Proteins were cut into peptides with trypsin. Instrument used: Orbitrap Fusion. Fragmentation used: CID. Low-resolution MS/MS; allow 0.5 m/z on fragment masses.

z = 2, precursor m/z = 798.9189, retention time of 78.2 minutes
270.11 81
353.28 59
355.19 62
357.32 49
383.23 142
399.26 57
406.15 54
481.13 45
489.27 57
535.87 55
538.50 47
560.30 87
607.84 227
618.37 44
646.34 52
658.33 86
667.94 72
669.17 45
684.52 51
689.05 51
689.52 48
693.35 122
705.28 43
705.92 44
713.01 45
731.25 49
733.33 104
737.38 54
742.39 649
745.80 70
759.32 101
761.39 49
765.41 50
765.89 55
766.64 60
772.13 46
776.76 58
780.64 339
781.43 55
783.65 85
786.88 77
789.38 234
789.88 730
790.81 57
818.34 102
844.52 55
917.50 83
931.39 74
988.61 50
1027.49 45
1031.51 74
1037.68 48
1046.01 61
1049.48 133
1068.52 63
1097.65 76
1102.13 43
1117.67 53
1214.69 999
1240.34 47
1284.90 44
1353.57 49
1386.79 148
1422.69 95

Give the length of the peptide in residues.
The peptide has 14 residues.

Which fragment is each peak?
489.27	y3
560.30	y4
689.52	y5
818.34	y6
917.50	y7
988.61	y8
1117.67	y9
1214.69	y10
607.84	y10++
658.33	y11++
1386.79	y12
742.39	y13++
383.23	b4
1422.69	b13
733.33	y13-H2O++
761.39	b8-H2O
355.19	a4
789.88	p-H2O++

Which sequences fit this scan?
  IPATPEAVEEAWKR (0.99)

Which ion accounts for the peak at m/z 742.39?
The peak at m/z 742.39 is assigned to y13++, which represents the last 13 residues (PATPEAVEEAWKR), charge 2+.

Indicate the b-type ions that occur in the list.
b4 and b13.

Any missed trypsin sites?
Yes; the enzyme missed 1, after K13.